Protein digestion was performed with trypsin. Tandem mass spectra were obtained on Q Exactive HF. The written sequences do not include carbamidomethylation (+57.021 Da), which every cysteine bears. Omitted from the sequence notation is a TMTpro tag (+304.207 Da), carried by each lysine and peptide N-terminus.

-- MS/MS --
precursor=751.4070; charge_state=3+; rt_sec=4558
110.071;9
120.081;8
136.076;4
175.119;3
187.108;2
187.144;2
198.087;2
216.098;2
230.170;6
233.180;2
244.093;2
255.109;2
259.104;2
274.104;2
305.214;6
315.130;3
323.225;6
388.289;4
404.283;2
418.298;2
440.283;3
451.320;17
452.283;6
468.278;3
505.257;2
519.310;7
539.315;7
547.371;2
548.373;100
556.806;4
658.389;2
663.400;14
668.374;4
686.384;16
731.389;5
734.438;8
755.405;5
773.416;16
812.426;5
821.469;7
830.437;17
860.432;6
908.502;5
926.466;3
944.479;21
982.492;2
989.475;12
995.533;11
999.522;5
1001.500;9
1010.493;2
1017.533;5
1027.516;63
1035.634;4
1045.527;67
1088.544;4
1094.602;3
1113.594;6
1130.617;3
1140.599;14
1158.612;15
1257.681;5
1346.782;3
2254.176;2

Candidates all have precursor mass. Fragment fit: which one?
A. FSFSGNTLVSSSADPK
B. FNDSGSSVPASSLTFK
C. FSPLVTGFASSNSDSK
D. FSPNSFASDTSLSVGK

It is A, FSFSGNTLVSSSADPK.

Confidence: firm
Explained peaks:
451.320: y1
548.373: y2
663.400: y3
734.438: y4
821.469: y5
908.502: y6
995.533: y7
1094.602: y8
452.283: b1
539.315: b2
686.384: b3
773.416: b4
830.437: b5
944.479: b6
1045.527: b7
1158.612: b8
1257.681: b9
668.374: b3-H2O
755.405: b4-H2O
812.426: b5-H2O
926.466: b6-H2O
1027.516: b7-H2O
1140.599: b8-H2O
658.389: a3
1017.533: a7
1130.617: a8
187.108: VS internal
198.087: NT-H2O internal
216.098: NT internal
259.104: SGN internal
274.104: SAD internal
120.081: imm F
305.214: intact tag